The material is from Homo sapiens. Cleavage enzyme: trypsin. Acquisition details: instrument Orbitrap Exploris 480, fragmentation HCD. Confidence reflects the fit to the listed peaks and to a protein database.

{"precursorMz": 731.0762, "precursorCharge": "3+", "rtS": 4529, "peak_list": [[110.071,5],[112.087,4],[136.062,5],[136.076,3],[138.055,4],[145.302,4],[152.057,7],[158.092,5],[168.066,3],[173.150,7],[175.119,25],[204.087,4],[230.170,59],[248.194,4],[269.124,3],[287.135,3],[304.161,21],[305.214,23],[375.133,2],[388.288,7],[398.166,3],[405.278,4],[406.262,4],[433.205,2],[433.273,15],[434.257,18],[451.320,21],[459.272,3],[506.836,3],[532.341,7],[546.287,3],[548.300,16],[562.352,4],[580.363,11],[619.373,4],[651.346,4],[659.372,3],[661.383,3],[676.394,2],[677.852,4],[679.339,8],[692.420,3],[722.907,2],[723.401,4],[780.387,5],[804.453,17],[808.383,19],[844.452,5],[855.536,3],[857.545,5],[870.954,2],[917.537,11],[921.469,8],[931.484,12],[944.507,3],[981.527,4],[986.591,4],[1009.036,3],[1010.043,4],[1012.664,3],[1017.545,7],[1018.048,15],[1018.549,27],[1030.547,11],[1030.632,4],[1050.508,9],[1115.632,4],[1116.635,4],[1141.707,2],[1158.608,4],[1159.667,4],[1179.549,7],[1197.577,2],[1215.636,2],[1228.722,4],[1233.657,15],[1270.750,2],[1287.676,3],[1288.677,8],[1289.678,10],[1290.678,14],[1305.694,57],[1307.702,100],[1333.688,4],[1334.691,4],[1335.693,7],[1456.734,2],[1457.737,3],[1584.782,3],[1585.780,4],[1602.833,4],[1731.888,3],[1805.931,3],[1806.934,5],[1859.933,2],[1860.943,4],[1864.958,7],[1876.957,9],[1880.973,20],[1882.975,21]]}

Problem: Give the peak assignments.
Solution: 305.214 -> cleaved tag | 451.320 -> y1 | 808.383 -> b4 | 434.257 -> b1 | 548.300 -> b2 | 580.363 -> y2 | 1050.508 -> b6 | 679.339 -> b3 | 921.469 -> b5 | 1179.549 -> b7 | 780.387 -> a4 | 406.262 -> a1 | 651.346 -> a3 | 562.352 -> y2-H2O | 506.836 -> y3++ | 692.420 -> y6++ | 1012.664 -> y3 | 870.954 -> b9++ | 1141.707 -> y4 | 1270.750 -> y5

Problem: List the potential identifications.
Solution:
* [+304.2071]-ENMELEEK[+304.2071]EK[+304.2071] [99%]
Probably mixed in: [+304.2071]-QVSGQLLEER/2 at m/z 731.91, with 175.119 -> y1 | 304.161 -> y2 | 433.205 -> y3 | 532.341 -> b2 | 546.287 -> y4 | 619.373 -> b3 | 659.372 -> y5 | 676.394 -> b4 | 804.453 -> b5 | 844.452 -> y7 | 917.537 -> b6 | 931.484 -> y8 | 1030.547 -> y9 | 1159.667 -> b8